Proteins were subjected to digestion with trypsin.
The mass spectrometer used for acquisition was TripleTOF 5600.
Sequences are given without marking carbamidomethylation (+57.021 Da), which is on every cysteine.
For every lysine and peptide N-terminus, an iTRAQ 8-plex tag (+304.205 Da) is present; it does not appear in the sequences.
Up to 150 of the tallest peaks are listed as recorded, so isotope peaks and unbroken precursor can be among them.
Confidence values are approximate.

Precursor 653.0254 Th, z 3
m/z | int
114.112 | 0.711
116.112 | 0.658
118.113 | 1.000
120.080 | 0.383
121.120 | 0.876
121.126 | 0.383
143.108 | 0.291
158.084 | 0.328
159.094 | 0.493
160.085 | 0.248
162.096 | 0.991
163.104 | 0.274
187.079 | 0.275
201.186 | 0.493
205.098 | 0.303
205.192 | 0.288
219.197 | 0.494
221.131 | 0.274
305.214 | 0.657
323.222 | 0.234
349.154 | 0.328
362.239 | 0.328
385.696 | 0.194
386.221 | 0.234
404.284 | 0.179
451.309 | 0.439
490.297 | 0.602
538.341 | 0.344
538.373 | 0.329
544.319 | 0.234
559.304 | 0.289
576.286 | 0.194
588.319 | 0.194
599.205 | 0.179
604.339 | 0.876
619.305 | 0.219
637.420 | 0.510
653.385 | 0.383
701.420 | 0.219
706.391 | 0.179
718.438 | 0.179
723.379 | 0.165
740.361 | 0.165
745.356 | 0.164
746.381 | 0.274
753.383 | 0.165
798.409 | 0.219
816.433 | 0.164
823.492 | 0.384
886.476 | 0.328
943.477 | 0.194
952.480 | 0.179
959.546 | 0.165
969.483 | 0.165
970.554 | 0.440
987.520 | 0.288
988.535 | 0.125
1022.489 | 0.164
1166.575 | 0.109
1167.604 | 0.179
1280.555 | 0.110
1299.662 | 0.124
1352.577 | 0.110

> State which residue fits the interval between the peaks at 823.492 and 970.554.
The step is 147.062; phenylalanine (F) has residue mass 147.068 and matches it.

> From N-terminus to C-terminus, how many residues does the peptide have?
Residue count: 13.

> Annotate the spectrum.
118.113 reporter ion, 121.120 reporter ion, 604.339 b3, 114.112 reporter ion, 116.112 reporter ion, 305.214 whole tag, 490.297 b2, 637.420 y3, 970.554 y6, 823.492 y5, 538.341 y2, 362.239 b1, 886.476 b6, 987.520 b7, 798.409 y12^2+

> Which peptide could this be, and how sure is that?
- GQNPNATFGEVSK [0.99]

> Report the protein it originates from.
TOX high mobility group box family member 4 (TOX4, A0ABI7XPF0), residues 243 to 255; number of other genes with the same peptide: 2.

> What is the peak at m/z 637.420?
m/z 637.420 is assigned as y3, that is, the last 3 residues (VSK), charge 1+.

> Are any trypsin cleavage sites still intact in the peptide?
No.

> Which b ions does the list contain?
b1, b2, b3, b6 and b7.